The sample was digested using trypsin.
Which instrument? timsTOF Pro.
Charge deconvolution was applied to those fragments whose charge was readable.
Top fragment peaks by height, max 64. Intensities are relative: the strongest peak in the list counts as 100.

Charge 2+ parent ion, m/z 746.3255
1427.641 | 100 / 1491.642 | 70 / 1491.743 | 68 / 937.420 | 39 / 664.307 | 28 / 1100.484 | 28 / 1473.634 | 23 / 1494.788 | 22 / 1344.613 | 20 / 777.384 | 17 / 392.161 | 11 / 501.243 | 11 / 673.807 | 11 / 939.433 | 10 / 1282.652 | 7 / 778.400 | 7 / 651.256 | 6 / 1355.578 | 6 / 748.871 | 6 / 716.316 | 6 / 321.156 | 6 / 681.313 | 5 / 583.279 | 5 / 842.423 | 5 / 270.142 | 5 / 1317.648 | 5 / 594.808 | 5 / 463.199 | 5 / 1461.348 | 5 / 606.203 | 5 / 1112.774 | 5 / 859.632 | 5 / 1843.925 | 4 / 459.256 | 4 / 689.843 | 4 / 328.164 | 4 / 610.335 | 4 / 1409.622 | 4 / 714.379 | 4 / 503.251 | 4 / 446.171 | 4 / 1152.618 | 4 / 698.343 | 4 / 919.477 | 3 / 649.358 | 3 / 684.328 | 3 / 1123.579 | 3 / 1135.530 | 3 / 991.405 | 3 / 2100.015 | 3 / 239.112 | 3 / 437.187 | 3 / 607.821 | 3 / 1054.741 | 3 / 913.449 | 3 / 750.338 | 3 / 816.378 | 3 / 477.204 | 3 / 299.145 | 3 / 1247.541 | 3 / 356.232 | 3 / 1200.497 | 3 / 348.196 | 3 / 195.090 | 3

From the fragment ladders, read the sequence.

In neutral form, the 2+ precursor at m/z 746.3255 has a mass of 1490.636 Da.

The y series is read from the C-terminus and starts from water plus a proton (19.018):
y ion 501.243: +482.225 = a gap that this step does not resolve
y ion 664.307: +163.064 = Y
y ion 777.384: +113.077 = L/I
y ion 937.420: +160.036 = C(+57.02)
y ion 1100.484: +163.064 = Y
y ion 1247.541: +147.057 = F
y ion 1344.613: +97.072 = P
Step from the last y ion to MH+: 147.03 = M(+15.99)

b series, N-terminal residue first, counted from a proton (1.007):
b ion 392.161: +391.154 = a gap that this step does not resolve
b ion 991.405: +599.244 = a gap that this step does not resolve
Step from the last b ion to MH+ less water: 482.23 = a gap that this step does not resolve

That gives M(ox)PFYC(cam)LY[gap 482.225]; these steps do not settle the rest. L is written for L/I.

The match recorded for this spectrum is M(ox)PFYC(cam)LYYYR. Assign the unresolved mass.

The gap of 482.225 is YYR, calculated 482.228.
Calculated mass 1490.636 Da; observed 1490.636 Da.

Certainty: confident
Fragment matches: 321.16 = y2-NH3+; 328.16 = b3-CH4SO+; 392.16 = b3+; 437.19 = internal YC(cam)L; 501.24 = y3+; 651.26 = b5-CH4SO+; 664.31 = y4+; 777.38 = y5+; 937.42 = y6+; 991.41 = b7+; 1100.48 = y7+; 1247.54 = y8+; 1344.61 = y9+; 1491.64 = p+